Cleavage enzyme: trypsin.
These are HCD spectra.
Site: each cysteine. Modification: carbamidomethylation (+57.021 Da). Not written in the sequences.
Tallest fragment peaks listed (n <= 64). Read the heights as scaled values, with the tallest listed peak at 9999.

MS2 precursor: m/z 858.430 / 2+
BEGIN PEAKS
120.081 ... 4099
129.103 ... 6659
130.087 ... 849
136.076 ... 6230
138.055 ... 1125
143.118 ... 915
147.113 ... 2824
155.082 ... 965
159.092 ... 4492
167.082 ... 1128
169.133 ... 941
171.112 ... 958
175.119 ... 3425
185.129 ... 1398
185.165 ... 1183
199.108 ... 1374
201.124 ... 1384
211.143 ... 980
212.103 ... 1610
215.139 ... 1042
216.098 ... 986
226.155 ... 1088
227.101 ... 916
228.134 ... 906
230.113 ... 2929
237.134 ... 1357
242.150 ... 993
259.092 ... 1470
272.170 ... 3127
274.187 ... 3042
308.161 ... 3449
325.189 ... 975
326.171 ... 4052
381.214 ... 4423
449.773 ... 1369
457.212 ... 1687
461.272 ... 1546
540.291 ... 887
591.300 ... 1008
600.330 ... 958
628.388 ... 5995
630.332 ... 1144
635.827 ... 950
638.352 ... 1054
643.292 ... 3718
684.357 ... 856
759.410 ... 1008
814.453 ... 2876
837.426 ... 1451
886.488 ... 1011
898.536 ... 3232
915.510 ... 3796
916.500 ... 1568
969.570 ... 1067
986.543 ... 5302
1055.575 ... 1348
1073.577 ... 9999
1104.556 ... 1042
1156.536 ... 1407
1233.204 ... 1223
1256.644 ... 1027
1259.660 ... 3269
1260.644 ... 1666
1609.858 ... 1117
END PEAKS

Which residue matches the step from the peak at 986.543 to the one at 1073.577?
Gap: 87.034 | Match: serine (S) | Residue mass: 87.032

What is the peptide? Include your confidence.
[Gln->pyro-Glu]-QTLMWSATWPKEVR (confidence 99%)

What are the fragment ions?
y9 = 1073.58 | y5 = 628.39 | y8 = 986.54 | imm W = 159.09 | b3 = 326.17 | y7 = 915.51 | b5 = 643.29 | b3-H2O = 308.16 | y1 = 175.12 | y10 = 1259.66 | y2 = 274.19 | y6 = 814.45 | b4 = 457.21 | y9-H2O = 1055.58 | y10^2 = 630.33 | int PK = 226.16 | int TL = 215.14

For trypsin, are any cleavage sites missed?
1, on the C-terminal side of K11.